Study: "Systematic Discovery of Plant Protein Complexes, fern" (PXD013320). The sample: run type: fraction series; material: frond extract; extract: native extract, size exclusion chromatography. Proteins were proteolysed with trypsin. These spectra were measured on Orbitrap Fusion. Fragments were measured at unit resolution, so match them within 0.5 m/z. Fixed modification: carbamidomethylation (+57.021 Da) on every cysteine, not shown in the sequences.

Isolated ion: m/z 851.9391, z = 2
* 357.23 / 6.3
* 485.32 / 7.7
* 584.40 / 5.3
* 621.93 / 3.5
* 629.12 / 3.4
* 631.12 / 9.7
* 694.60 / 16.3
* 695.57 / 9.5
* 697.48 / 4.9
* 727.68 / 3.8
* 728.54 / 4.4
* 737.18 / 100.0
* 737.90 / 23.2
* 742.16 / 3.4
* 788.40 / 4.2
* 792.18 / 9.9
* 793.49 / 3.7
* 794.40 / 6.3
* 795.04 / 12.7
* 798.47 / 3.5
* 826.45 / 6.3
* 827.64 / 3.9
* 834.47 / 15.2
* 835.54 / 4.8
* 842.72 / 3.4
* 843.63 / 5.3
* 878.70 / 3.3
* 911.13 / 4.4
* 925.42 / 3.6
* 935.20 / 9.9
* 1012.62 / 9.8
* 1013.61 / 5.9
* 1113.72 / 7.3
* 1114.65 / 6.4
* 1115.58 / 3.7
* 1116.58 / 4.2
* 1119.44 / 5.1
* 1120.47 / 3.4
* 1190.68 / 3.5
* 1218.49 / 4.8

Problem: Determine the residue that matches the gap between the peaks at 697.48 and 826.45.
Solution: Difference 128.97, in line with glutamate (E) (residue mass 129.04).

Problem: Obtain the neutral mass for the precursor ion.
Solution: First m/z − 1.00728, then × 2: 1701.864 Da.

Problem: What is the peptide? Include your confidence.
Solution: DDPDFTWEIVKPLK (99%)

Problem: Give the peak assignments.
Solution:
357.23,y3
485.32,y4
584.40,y5
631.12,y10++
697.48,y6
737.18,y12++
794.40,y13++
826.45,y7
827.64,y7 iso1
1012.62,y8
1013.61,y8 iso1
1113.72,y9
1114.65,y9 iso1
1119.44,b9
1120.47,b9 iso1
1218.49,b10

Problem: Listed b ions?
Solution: b9 and b10.

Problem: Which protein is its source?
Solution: S-adenosylmethionine synthase (KP509_11G098500, A0A8T2TVQ1), residues 407 to 420; number of other genes with the same peptide: 1.